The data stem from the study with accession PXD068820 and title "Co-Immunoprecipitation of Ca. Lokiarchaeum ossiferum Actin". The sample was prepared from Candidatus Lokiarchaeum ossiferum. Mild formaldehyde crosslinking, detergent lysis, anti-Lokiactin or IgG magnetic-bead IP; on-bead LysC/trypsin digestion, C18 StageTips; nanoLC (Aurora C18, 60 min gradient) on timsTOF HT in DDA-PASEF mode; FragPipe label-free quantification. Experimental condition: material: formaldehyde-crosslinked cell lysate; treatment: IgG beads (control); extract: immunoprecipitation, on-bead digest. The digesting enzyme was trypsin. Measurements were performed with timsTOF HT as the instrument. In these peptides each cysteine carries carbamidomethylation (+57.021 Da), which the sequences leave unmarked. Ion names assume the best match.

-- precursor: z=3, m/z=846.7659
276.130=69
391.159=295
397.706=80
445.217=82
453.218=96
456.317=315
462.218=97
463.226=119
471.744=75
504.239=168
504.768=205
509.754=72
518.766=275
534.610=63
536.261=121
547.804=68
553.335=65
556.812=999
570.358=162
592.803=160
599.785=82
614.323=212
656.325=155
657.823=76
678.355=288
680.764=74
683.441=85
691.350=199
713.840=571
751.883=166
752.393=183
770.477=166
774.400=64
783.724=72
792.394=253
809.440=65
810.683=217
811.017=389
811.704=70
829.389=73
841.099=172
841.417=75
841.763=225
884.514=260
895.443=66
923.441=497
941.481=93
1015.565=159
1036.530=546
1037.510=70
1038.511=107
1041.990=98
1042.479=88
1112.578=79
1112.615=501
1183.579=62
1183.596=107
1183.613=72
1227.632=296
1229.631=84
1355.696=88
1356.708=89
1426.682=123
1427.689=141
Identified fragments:
* 456.32 = y4
* 570.36 = y5 +N
* 683.44 = y6 +L
* 770.48 = y7 +S
* 884.51 = y8 +N
* 1015.57 = y9 +M
* 1112.62 = y10 +P
* 556.81 = y10(2+)
* 1227.63 = y11 +D
* 614.32 = y11(2+)
* 1355.70 = y12 +Q
* 678.36 = y12(2+)
* 751.88 = y13(2+) +F
* 691.35 = b6
* 792.39 = b7 +T
* 923.44 = b8 +M
* 462.22 = b8(2+)
* 1036.53 = b9 +I
* 518.77 = b9(2+)
* 1183.60 = b10 +F
* 656.33 = b11(2+) +Q
* 1426.68 = b12 +D
* 713.84 = b12(2+)
* 1041.99 = b18(2+)
* 553.34 = y5-17
* 547.80 = y10-18(2+)
* 774.40 = b7-18
* 453.22 = b8-18(2+)
* 509.75 = b9-18(2+)
* 895.44 = a8
* 841.10 = p-17(3+)
* 391.16 = int(FQD)
* 1356.71 = y12 M+1
* 1427.69 = b12 M+1
Proposed sequence: YRGNSITMIFQDPMNSLNPVLK (high, 99%)
Mods: none; Formula: C112H180N30O33S2; Calculated mass: 2537.2771 Da; Intensity explained: 70%; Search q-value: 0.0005; Protein: Vitamin B12 import ATP-binding protein BtuD (NEF87_000726, A0ABY6HLQ3); Measured neutral mass: 2537.276 Da; Residues whose order the peaks leave open: Y1-I6, P19-K22